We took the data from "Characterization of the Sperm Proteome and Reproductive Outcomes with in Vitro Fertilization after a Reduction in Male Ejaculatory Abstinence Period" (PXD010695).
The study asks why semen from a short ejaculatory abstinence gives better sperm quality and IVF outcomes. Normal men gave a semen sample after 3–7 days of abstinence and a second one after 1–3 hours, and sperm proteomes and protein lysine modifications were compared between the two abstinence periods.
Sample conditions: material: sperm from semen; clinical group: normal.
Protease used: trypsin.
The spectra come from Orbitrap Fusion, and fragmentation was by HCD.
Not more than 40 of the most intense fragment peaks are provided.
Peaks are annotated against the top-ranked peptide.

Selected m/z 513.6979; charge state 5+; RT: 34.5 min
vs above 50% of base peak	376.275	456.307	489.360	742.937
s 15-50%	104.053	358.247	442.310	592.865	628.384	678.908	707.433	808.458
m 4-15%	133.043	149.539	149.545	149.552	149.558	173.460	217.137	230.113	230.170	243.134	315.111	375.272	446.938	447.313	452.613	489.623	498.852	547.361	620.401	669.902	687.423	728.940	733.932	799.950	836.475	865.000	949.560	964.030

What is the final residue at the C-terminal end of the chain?
Lysine, written K.

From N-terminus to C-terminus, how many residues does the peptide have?
Length: 17 residues.

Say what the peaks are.
104.05  imm M
133.04  imm C(cam)
230.11  internal TQ
230.17  whole tag
243.13  internal LE
358.25  b3 2+
376.28  y1
456.31  b5 2+
489.36  y2
592.87  b7 2+
620.40  y3
628.38  b8 2+
669.90  b9-H2O 2+
678.91  b9 2+
707.43  y4
733.93  b10-H2O 2+
742.94  b10 2+
799.95  b11-NH3 2+
808.46  b11 2+
836.48  y5
865.00  b12 2+
949.56  y6
964.03  b14-H2O 2+

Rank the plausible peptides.
1) [TMT6plex]-AGK[TMT6plex]PVIC[Carbamidomethyl]ATQMLESMIK[TMT6plex] (prob. 99%)

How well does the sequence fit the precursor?
We calculate m/z 513.6974, so the error is +0.9 ppm.